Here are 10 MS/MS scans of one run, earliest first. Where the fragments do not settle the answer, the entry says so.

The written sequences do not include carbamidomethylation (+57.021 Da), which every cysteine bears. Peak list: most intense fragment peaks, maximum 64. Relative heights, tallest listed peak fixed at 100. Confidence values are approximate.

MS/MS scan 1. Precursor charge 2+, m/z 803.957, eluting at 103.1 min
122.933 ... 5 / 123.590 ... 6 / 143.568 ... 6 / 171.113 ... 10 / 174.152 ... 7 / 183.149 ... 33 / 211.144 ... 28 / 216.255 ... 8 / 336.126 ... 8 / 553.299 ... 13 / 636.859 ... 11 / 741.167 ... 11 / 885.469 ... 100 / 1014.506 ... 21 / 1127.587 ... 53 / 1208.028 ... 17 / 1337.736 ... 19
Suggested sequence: GLVPIIEPEVN[Deamidated]INAK
Conf.: tentative, 60%
Also possible: GLVPIIEPEVNIN[Deamidated]AK [speculative, 25%]; something unlisted [speculative, 15%]
The fragments leave the site open.
Peak identities (best match):
122.933 ... 5 ? / 123.590 ... 6 ? / 143.568 ... 6 ? / 171.113 ... 10 b(2) / 174.152 ... 7 ? / 183.149 ... 33 int. PI-CO / 211.144 ... 28 int. PI / 216.255 ... 8 ? / 336.126 ... 8 ? / 553.299 ... 13 ? / 636.859 ... 11 ? / 741.167 ... 11 ? / 885.469 ... 100 y(8) / 1014.506 ... 21 y(9) / 1127.587 ... 53 y(10) / 1208.028 ... 17 ? / 1337.736 ... 19 y(12)

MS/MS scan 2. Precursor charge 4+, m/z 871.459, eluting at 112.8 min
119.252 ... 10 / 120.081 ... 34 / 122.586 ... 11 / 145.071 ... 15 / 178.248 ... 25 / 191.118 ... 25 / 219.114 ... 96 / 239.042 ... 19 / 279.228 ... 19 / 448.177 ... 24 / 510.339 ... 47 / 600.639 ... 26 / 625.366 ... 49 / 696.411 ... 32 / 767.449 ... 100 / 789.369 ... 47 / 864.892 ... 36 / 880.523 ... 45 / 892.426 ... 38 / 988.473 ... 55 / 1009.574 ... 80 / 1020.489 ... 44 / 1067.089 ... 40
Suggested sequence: FALPNAEVMIHQPLGGAQGQATEIEIAAN[Deamidated]HILK
Conf.: tentative, 55%
Also possible: something unlisted [tentative, 45%]
Peak identities:
119.252 ... 10 ? / 120.081 ... 34 imm F / 122.586 ... 11 ? / 145.071 ... 15 ? / 178.248 ... 25 ? / 191.118 ... 25 a(2) / 219.114 ... 96 b(2) / 239.042 ... 19 ? / 279.228 ... 19 ? / 448.177 ... 24 ? / 510.339 ... 47 y(4) / 600.639 ... 26 ? / 625.366 ... 49 y(5) / 696.411 ... 32 y(6) / 767.449 ... 100 y(7) / 789.369 ... 47 ? / 864.892 ... 36 ? / 880.523 ... 45 y(8) / 892.426 ... 38 ? / 988.473 ... 55 ? / 1009.574 ... 80 y(9) / 1020.489 ... 44 ? / 1067.089 ... 40 ?

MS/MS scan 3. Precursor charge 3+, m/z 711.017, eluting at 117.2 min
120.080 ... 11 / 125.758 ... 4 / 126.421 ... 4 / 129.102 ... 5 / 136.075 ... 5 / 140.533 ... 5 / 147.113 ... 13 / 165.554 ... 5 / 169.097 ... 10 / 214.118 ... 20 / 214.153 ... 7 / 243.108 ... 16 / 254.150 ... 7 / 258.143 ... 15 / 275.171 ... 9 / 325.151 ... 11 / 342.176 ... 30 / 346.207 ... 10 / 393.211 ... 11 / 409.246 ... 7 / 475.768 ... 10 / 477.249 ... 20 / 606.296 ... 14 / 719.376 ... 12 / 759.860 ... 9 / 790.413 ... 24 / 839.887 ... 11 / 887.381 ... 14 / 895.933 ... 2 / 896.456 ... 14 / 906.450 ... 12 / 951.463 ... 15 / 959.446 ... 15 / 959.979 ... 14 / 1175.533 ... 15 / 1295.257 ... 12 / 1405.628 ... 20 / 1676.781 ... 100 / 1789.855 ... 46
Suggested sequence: VNQIGTLTETFDAIEMAQK with a sodium ion in place of a proton (+21.982 Da); the site is not settled
Conf.: good, 90%
Peak identities:
120.080 ... 11 imm F / 125.758 ... 4 ? / 126.421 ... 4 ? / 129.102 ... 5 y(1)-H2O / 136.075 ... 5 ? / 140.533 ... 5 ? / 147.113 ... 13 y(1) / 165.554 ... 5 ? / 169.097 ... 10 ? / 214.118 ... 20 b(2) / 214.153 ... 7 ? / 243.108 ... 16 int. NQ / 254.150 ... 7 ? / 258.143 ... 15 y(2)-NH3 / 275.171 ... 9 y(2) / 325.151 ... 11 b(3)-NH3 / 342.176 ... 30 b(3) / 346.207 ... 10 y(3) / 393.211 ... 11 ? / 409.246 ... 7 ? / 475.768 ... 10 ? / 477.249 ... 20 y(4) / 606.296 ... 14 y(5) / 719.376 ... 12 y(6) / 759.860 ... 9 y(13)++ / 790.413 ... 24 y(7) / 839.887 ... 11 ? / 887.381 ... 14 ? / 895.933 ... 2 ? / 896.456 ... 14 ? / 906.450 ... 12 ? / 951.463 ... 15 ? / 959.446 ... 15 ? / 959.979 ... 14 ? / 1175.533 ... 15 y(10) / 1295.257 ... 12 ? / 1405.628 ... 20 y(12) / 1676.781 ... 100 y(15) / 1789.855 ... 46 y(16)

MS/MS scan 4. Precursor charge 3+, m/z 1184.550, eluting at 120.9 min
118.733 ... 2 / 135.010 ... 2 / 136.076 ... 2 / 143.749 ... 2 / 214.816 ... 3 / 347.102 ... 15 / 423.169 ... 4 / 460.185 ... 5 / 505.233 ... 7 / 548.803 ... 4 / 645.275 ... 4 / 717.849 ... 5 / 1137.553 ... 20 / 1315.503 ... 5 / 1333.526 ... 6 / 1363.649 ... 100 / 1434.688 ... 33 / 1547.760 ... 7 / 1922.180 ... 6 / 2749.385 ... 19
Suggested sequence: YMQPNPENEETVLCADLIAPEGYGEIIGGSER
Conf.: tentative, 60%
Also possible: something unlisted [tentative, 40%]
Peak identities:
118.733 ... 2 ? / 135.010 ... 2 ? / 136.076 ... 2 imm Y / 143.749 ... 2 ? / 214.816 ... 3 ? / 347.102 ... 15 int. CAD / 423.169 ... 4 b(3) / 460.185 ... 5 int. LCAD / 505.233 ... 7 y(5) / 548.803 ... 4 ? / 645.275 ... 4 ? / 717.849 ... 5 y(14)++ / 1137.553 ... 20 y(11) / 1315.503 ... 5 b(11)-H2O / 1333.526 ... 6 b(11) / 1363.649 ... 100 y(13) / 1434.688 ... 33 y(14) / 1547.760 ... 7 y(15) / 1922.180 ... 6 ? / 2749.385 ... 19 ?

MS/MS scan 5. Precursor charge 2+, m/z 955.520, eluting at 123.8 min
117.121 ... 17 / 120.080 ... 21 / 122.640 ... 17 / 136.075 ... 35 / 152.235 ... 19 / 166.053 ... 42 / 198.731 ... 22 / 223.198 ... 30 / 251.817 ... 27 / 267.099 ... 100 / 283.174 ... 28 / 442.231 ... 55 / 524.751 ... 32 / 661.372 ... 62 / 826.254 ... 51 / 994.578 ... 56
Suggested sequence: EIAGAITPVPGGVGPLTITM[Oxidation]
Conf.: tentative, 60%
Also possible: something unlisted [tentative, 40%]
Peak identities:
117.121 ... 17 ? / 120.080 ... 21 ? / 122.640 ... 17 ? / 136.075 ... 35 ? / 152.235 ... 19 ? / 166.053 ... 42 y(1) / 198.731 ... 22 ? / 223.198 ... 30 ? / 251.817 ... 27 ? / 267.099 ... 100 y(2) / 283.174 ... 28 ? / 442.231 ... 55 b(5) / 524.751 ... 32 ? / 661.372 ... 62 ? / 826.254 ... 51 ? / 994.578 ... 56 ?

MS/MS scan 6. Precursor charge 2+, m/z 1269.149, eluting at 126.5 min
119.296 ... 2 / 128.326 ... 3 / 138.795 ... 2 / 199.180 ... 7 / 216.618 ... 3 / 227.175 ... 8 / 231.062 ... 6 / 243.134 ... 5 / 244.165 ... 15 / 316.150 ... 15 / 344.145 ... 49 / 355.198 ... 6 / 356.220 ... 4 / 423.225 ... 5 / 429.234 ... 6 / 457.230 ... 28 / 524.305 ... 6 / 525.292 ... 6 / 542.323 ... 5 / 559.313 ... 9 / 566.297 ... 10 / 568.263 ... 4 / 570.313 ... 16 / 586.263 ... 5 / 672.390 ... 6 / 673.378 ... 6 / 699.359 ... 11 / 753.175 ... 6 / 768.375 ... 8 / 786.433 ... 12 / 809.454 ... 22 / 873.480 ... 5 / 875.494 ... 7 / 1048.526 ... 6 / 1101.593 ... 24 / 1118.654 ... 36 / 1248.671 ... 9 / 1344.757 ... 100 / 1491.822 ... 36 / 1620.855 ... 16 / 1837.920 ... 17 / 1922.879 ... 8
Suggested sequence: N[Deamidated]DIILESMEFPEPVIHLSVEPK
Conf.: firm, 98%
Peak identities:
119.296 ... 2 ? / 128.326 ... 3 ? / 138.795 ... 2 ? / 199.180 ... 7 int. II-CO / 216.618 ... 3 ? / 227.175 ... 8 int. II / 231.062 ... 6 b(2) / 243.134 ... 5 int. LE / 244.165 ... 15 y(2) / 316.150 ... 15 a(3) / 344.145 ... 49 b(3) / 355.198 ... 6 y(3)-H2O / 356.220 ... 4 int. ILE / 423.225 ... 5 int. PEPV / 429.234 ... 6 a(4) / 457.230 ... 28 b(4) / 524.305 ... 6 ? / 525.292 ... 6 ? / 542.323 ... 5 ? / 559.313 ... 9 y(5) / 566.297 ... 10 ? / 568.263 ... 4 ? / 570.313 ... 16 b(5) / 586.263 ... 5 ? / 672.390 ... 6 y(6) / 673.378 ... 6 ? / 699.359 ... 11 b(6) / 753.175 ... 6 ? / 768.375 ... 8 b(7)-H2O / 786.433 ... 12 ? / 809.454 ... 22 y(7) / 873.480 ... 5 ? / 875.494 ... 7 ? / 1048.526 ... 6 ? / 1101.593 ... 24 ? / 1118.654 ... 36 y(10) / 1248.671 ... 9 ? / 1344.757 ... 100 y(12) / 1491.822 ... 36 y(13) / 1620.855 ... 16 y(14) / 1837.920 ... 17 ? / 1922.879 ... 8 ?

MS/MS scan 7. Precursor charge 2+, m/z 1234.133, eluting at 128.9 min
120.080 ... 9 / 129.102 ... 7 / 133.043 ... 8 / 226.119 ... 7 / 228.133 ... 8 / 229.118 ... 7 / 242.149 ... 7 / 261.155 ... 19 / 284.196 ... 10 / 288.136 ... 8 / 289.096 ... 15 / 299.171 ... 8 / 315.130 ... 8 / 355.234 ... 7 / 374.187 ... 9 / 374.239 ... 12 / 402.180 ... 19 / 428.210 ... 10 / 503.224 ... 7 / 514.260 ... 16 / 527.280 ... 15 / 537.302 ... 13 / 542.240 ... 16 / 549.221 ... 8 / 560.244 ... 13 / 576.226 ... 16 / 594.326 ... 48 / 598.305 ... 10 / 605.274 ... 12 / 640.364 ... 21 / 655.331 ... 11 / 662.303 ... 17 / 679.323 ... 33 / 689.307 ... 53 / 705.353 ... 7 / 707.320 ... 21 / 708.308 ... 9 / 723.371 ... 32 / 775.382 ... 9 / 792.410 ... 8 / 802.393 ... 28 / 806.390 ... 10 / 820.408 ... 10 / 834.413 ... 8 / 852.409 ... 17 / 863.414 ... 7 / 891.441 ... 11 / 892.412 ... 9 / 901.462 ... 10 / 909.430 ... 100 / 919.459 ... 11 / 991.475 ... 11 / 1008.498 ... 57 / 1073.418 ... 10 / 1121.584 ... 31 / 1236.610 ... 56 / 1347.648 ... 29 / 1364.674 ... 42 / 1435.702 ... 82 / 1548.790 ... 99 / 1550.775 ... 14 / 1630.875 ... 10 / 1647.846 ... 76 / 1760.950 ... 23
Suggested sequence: FGTCAGLIVLAQDIVGEEGYLNK
Conf.: firm, 99%
Peak identities:
120.080 ... 9 imm F / 129.102 ... 7 y(1)-H2O / 133.043 ... 8 imm C(cam) / 226.119 ... 7 ? / 228.133 ... 8 int. LN / 229.118 ... 7 int. DI / 242.149 ... 7 int. AGL / 261.155 ... 19 y(2) / 284.196 ... 10 int. GLI / 288.136 ... 8 b(3)-H2O / 289.096 ... 15 int. CAG / 299.171 ... 8 ? / 315.130 ... 8 int. AQD / 355.234 ... 7 int. AGLI / 374.187 ... 9 ? / 374.239 ... 12 y(3) / 402.180 ... 19 int. CAGL / 428.210 ... 10 ? / 503.224 ... 7 ? / 514.260 ... 16 ? / 527.280 ... 15 ? / 537.302 ... 13 y(4) / 542.240 ... 16 ? / 549.221 ... 8 ? / 560.244 ... 13 ? / 576.226 ... 16 b(6)-H2O / 594.326 ... 48 y(5) / 598.305 ... 10 ? / 605.274 ... 12 ? / 640.364 ... 21 ? / 655.331 ... 11 ? / 662.303 ... 17 ? / 679.323 ... 33 a(7) / 689.307 ... 53 b(7)-H2O / 705.353 ... 7 y(6)-H2O / 707.320 ... 21 b(7) / 708.308 ... 9 ? / 723.371 ... 32 y(6) / 775.382 ... 9 ? / 792.410 ... 8 a(8) / 802.393 ... 28 b(8)-H2O / 806.390 ... 10 ? / 820.408 ... 10 b(8) / 834.413 ... 8 ? / 852.409 ... 17 y(7) / 863.414 ... 7 ? / 891.441 ... 11 ? / 892.412 ... 9 y(8)-NH3 / 901.462 ... 10 b(9)-H2O / 909.430 ... 100 y(8) / 919.459 ... 11 b(9) / 991.475 ... 11 y(9)-NH3 / 1008.498 ... 57 y(9) / 1073.418 ... 10 ? / 1121.584 ... 31 y(10) / 1236.610 ... 56 y(11) / 1347.648 ... 29 y(12)-NH3 / 1364.674 ... 42 y(12) / 1435.702 ... 82 y(13) / 1548.790 ... 99 y(14) / 1550.775 ... 14 ? / 1630.875 ... 10 ? / 1647.846 ... 76 y(15) / 1760.950 ... 23 y(16)

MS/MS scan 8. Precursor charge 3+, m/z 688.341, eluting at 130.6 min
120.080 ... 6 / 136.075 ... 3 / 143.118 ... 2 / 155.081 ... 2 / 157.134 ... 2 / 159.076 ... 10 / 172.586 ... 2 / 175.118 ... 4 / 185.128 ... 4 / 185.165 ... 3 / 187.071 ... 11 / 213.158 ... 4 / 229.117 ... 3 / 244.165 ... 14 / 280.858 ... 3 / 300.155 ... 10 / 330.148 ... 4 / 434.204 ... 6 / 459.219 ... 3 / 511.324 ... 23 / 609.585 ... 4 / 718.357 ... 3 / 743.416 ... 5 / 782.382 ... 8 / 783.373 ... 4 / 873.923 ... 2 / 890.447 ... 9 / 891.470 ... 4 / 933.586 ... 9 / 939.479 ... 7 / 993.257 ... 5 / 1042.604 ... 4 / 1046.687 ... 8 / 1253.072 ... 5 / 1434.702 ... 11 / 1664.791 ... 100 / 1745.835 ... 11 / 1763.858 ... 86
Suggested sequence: DALVTEFQSFLENTATVR with a sodium ion in place of a proton (+21.982 Da); the site is not settled
Conf.: tentative, 40%
Also possible: something unlisted [tentative, 60%]
Peak identities:
120.080 ... 6 imm F / 136.075 ... 3 ? / 143.118 ... 2 ? / 155.081 ... 2 ? / 157.134 ... 2 int. AL-CO / 159.076 ... 10 a(2) / 172.586 ... 2 ? / 175.118 ... 4 y(1) / 185.128 ... 4 int. AL / 185.165 ... 3 int. LV-CO / 187.071 ... 11 b(2) / 213.158 ... 4 int. LV / 229.117 ... 3 ? / 244.165 ... 14 ? / 280.858 ... 3 ? / 300.155 ... 10 b(3) / 330.148 ... 4 ? / 434.204 ... 6 ? / 459.219 ... 3 ? / 511.324 ... 23 ? / 609.585 ... 4 ? / 718.357 ... 3 ? / 743.416 ... 5 ? / 782.382 ... 8 y(13)++ / 783.373 ... 4 ? / 873.923 ... 2 y(15)-NH3++ / 890.447 ... 9 ? / 891.470 ... 4 ? / 933.586 ... 9 ? / 939.479 ... 7 ? / 993.257 ... 5 ? / 1042.604 ... 4 ? / 1046.687 ... 8 ? / 1253.072 ... 5 ? / 1434.702 ... 11 y(12) / 1664.791 ... 100 y(14) / 1745.835 ... 11 y(15)-H2O / 1763.858 ... 86 y(15)

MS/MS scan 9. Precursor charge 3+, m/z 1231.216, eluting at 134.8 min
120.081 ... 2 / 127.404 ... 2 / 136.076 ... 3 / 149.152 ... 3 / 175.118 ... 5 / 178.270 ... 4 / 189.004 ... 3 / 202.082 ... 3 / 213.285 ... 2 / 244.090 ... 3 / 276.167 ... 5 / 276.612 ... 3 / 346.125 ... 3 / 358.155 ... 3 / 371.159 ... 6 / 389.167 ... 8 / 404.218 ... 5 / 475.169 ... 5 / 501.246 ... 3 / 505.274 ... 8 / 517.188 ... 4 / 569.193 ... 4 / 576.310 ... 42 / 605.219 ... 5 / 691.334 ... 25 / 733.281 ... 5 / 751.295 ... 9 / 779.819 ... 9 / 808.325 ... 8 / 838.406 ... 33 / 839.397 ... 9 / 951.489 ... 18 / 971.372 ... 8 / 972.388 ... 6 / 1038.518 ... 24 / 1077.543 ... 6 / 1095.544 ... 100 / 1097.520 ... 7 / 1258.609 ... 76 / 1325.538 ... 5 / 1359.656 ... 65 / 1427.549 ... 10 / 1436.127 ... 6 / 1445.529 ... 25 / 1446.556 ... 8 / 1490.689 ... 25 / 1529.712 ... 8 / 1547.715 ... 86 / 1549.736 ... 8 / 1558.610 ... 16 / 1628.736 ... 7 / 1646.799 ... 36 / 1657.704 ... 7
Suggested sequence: N[Deamidated]ASNESFGYTEDEIVSSDVVGMTYGSLFDATQTR
Conf.: fair, 65%
Also possible: NASN[Deamidated]ESFGYTEDEIVSSDVVGMTYGSLFDATQTR [speculative, 30%]
The fragments leave the site open.
Peak identities (best match):
120.081 ... 2 imm F / 127.404 ... 2 ? / 136.076 ... 3 imm Y / 149.152 ... 3 ? / 175.118 ... 5 y(1) / 178.270 ... 4 ? / 189.004 ... 3 ? / 202.082 ... 3 int. SN / 213.285 ... 2 ? / 244.090 ... 3 ? / 276.167 ... 5 y(2) / 276.612 ... 3 ? / 346.125 ... 3 int. TED / 358.155 ... 3 ? / 371.159 ... 6 ? / 389.167 ... 8 int. VSSD / 404.218 ... 5 y(3) / 475.169 ... 5 int. TEDE / 501.246 ... 3 ? / 505.274 ... 8 y(4) / 517.188 ... 4 b(5) / 569.193 ... 4 ? / 576.310 ... 42 y(5) / 605.219 ... 5 ? / 691.334 ... 25 y(6) / 733.281 ... 5 b(7)-H2O / 751.295 ... 9 b(7) / 779.819 ... 9 ? / 808.325 ... 8 b(8) / 838.406 ... 33 y(7) / 839.397 ... 9 ? / 951.489 ... 18 y(8) / 971.372 ... 8 b(9) / 972.388 ... 6 ? / 1038.518 ... 24 y(9) / 1077.543 ... 6 y(10)-H2O / 1095.544 ... 100 y(10) / 1097.520 ... 7 ? / 1258.609 ... 76 y(11) / 1325.538 ... 5 ? / 1359.656 ... 65 y(12) / 1427.549 ... 10 ? / 1436.127 ... 6 ? / 1445.529 ... 25 b(13) / 1446.556 ... 8 ? / 1490.689 ... 25 y(13) / 1529.712 ... 8 y(14)-H2O / 1547.715 ... 86 y(14) / 1549.736 ... 8 ? / 1558.610 ... 16 b(14) / 1628.736 ... 7 ? / 1646.799 ... 36 y(15) / 1657.704 ... 7 b(15)

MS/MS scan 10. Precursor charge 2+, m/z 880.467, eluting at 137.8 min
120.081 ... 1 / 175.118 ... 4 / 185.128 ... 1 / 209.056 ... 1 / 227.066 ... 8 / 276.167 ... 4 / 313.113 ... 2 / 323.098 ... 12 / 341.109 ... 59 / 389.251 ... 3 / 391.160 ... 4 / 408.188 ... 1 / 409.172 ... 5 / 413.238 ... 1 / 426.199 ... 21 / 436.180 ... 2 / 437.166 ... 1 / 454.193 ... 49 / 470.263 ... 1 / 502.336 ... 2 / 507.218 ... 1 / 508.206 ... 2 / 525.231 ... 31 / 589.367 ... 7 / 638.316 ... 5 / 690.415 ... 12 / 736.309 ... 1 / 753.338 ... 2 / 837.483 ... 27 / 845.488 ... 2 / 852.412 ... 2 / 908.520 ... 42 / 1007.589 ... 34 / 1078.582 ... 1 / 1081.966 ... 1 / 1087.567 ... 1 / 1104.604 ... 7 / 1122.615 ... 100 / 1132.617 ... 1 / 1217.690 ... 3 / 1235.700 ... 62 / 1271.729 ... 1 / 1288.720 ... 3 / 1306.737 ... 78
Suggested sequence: EN[Ammonia-loss]NIAIDVAFTSLLTR
Conf.: fair, 70%
Also possible: something unlisted [speculative, 30%]
Peak identities:
120.081 ... 1 imm F / 175.118 ... 4 y(1) / 185.128 ... 1 int. IA / 209.056 ... 1 b(2)-H2O / 227.066 ... 8 b(2) / 276.167 ... 4 y(2) / 313.113 ... 2 a(3) / 323.098 ... 12 b(3)-H2O / 341.109 ... 59 b(3) / 389.251 ... 3 y(3) / 391.160 ... 4 ? / 408.188 ... 1 ? / 409.172 ... 5 ? / 413.238 ... 1 int. IAID / 426.199 ... 21 a(4) / 436.180 ... 2 b(4)-H2O / 437.166 ... 1 b(4)-NH3 / 454.193 ... 49 b(4) / 470.263 ... 1 ? / 502.336 ... 2 y(4) / 507.218 ... 1 b(5)-H2O / 508.206 ... 2 b(5)-NH3 / 525.231 ... 31 b(5) / 589.367 ... 7 y(5) / 638.316 ... 5 b(6) / 690.415 ... 12 y(6) / 736.309 ... 1 b(7)-NH3 / 753.338 ... 2 b(7) / 837.483 ... 27 y(7) / 845.488 ... 2 ? / 852.412 ... 2 b(8) / 908.520 ... 42 y(8) / 1007.589 ... 34 y(9) / 1078.582 ... 1 ? / 1081.966 ... 1 ? / 1087.567 ... 1 ? / 1104.604 ... 7 y(10)-H2O / 1122.615 ... 100 y(10) / 1132.617 ... 1 ? / 1217.690 ... 3 y(11)-H2O / 1235.700 ... 62 y(11) / 1271.729 ... 1 ? / 1288.720 ... 3 y(12)-H2O / 1306.737 ... 78 y(12)

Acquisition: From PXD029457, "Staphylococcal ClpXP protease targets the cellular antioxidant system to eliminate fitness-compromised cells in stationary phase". Species of origin: Staphylococcus aureus. Proteins were digested with trypsin. Tandem mass spectra were obtained on Orbitrap Fusion Lumos.